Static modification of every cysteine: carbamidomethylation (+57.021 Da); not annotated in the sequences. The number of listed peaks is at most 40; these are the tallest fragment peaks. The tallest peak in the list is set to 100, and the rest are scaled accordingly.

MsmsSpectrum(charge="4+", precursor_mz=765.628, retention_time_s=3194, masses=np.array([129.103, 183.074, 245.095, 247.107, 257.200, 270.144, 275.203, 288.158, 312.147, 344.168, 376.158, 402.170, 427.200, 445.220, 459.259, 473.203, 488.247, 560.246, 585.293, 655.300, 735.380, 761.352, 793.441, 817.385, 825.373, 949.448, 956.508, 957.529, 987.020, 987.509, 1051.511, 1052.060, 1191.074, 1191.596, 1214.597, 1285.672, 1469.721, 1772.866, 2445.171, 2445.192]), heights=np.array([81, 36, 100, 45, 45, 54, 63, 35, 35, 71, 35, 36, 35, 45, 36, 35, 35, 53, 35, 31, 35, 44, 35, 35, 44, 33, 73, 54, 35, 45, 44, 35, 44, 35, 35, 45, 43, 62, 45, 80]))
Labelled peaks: y2 +KK 275.203; y6 793.441; y7 +Y 956.508; y12 2+ 735.380; y15 +SSE 1772.866; y18 2+ +ESI 1051.511; y21 +PM[+15.9949]V 2445.192; y1-H2O 129.103; y21-NH3 2+ 1214.597; b2-NH3 183.074; prec-NH3 4+ 761.352; internal-PM[+15.9949]VE 473.203
Matches:
#1 AQSSIQPM[+15.9949]VESISSEGQAKEYFEEIKK, high
Modified residues: oxidation on M8
Molecular formula: C132H211N33O48S
Theoretical neutral mass: 3058.4805 Da
Intensity explained: 34%
Bond coverage: 7 of 26
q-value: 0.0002
Order not fixed by the main ion series: A1-Q6, P7-V9, E10-I12, S13-E15, G16-E20, F22-I25

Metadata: Sample source (organism): Cyprinus carpio. Recorded for this sample: material: skin mucus; treatment: non-exposed control; group: non-exposed control. Digestion enzyme: trypsin. Instrument of acquisition: TripleTOF 5600.